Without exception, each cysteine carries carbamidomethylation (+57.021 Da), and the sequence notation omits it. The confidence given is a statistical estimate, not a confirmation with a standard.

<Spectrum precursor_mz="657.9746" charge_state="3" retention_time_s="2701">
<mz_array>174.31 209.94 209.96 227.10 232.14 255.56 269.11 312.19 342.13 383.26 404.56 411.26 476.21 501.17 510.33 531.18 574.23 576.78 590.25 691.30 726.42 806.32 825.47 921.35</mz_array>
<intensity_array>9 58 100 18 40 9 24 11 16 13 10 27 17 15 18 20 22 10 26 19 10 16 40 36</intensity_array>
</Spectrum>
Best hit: VPTLVSLDPEDDTNEDGR
Confidence: 0.99
PTMs: none
Calculated mass: 1970.9069 Da
Explained intensity: 53%
Backbone bonds with an ion: 9 of 17
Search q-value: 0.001
From protein: Protein psiH (psiH, Q94494)
Position in protein: 63-80
Precursor neutral mass: 1970.902 Da
Residues whose order the peaks leave open: V1-L4, S6-D8, P9-E10, E15-D16, G17-R18
Peak annotations: 227.10 int(PE) | 232.14 y2 | 342.13 int(DPE) | 383.26 a4 | 411.26 b4 | 476.21 y4 | 510.33 b5 | 574.23 y10(2+) | 590.25 y5 | 691.30 y6 | 806.32 y7 | 825.47 b8 | 921.35 y8

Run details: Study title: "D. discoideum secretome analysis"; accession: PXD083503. The material is from Dictyostelium discoideum. Recorded for this sample: material: culture supernatant (secretome); treatment: starvation; time: 6 h; medium: phosphate buffer-sorbitol with 100 µM CaCl2. Proteolysis: trypsin. Spectrometer: Q Exactive.